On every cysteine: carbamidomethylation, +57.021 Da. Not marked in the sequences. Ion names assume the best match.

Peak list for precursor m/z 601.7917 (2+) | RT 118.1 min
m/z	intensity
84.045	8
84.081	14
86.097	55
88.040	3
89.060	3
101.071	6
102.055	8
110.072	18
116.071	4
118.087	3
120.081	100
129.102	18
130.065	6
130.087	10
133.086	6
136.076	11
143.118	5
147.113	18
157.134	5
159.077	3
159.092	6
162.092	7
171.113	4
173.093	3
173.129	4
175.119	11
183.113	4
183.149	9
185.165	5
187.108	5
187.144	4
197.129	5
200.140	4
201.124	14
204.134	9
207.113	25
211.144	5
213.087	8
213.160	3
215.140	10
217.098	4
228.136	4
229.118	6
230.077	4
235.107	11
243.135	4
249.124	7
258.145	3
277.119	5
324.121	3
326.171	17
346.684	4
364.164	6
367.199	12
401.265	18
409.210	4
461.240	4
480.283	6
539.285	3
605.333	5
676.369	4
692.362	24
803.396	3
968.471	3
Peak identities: y1+ at 147.11, y2+ at 204.13, y3+ at 367.20, y4+ at 480.28, y6+ at 692.36, y6++ at 346.68, y8+ at 968.47, b2+ at 235.11, y1-H2O+ at 129.10, y1-NH3+ at 130.09, y2-NH3+ at 187.11, y7-H2O+ at 803.40, b2-H2O+ at 217.10, b3-H2O+ at 364.16, a2+ at 207.11, int(DL-CO) at 201.12, int(PD) at 213.09, int(DL) at 229.12, int(FE-CO) at 249.12, int(FE) at 277.12, int(PDL) at 326.17, E-H2O immonium at 84.05, K-NH3 immonium at 84.08, L/I immonium at 86.10, D immonium at 88.04, E immonium at 102.06, F immonium at 120.08, Y immonium at 136.08
Candidate sequences:
  FSFEPDLYGK: 0.99
Chemical formula: C58H79N11O17; Calculated monoisotopic mass: 1201.5655 Da; Precursor mass error: +2.7 ppm; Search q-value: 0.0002; Source protein: Glutathione peroxidase (gpx-7, A8WFK6); Neutral mass: 1201.569 Da; Order taken from the database: F1-S2, F3-E4, P5-D6

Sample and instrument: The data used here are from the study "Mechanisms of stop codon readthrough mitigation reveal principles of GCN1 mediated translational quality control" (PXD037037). Species listed for the study: Caenorhabditis elegans and Homo sapiens. The sample was digested using trypsin. Instrument used: Q Exactive HF. Fragmentation used: HCD.